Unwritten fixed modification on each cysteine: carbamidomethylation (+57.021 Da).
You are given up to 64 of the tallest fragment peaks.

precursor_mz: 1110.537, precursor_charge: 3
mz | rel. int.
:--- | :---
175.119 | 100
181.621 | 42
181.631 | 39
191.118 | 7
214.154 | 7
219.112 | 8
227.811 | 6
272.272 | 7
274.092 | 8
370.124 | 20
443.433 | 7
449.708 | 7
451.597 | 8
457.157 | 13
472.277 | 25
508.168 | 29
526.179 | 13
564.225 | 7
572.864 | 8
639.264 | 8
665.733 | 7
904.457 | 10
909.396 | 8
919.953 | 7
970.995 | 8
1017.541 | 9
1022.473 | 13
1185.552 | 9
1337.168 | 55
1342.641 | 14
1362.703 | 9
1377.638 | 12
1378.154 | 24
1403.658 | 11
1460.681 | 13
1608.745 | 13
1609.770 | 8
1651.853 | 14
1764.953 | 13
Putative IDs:
  [-17.0265]-QEESSLPPDNENEILPFQYVLCAATSPAVK (prob. 90%)
Modified residues: cyclisation to pyroglutamate on the N-terminus
Monoisotopic mass: 3328.5809 Da
Intensity explained: 24%
Protein: Transcription factor CP2 (Tfcp2, A0A8C2LW24)
Location: 51-80
Species: Cricetulus griseus
Precursor neutral mass: 3328.589 Da
Residues whose order the peaks leave open: S5-L6, P7-L15, P16-V20, C22-K30
Matched peaks: b3 at 370.124, b4 at 457.157, b5-H2O at 526.179, b6-H2O at 639.264, y9 at 904.457, y10 at 1017.541, y24++ at 1337.168, y29++ at 1609.770, y15 at 1651.853

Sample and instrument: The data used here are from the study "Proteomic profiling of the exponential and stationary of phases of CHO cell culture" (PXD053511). Organism of origin: Cricetulus griseus. Conditions of this sample: strain: CHO-K1GS (non-antibody producing); material: cell pellet; medium: CD FortiCHO with 4 mM L-glutamine; treatment: cycloheximide before harvest; dose: 100 µg/ml for 5 min; time: 96 h (exponential phase). The proteins had been digested by trypsin. The instrument in this experiment was Orbitrap Eclipse; ions were fragmented by HCD.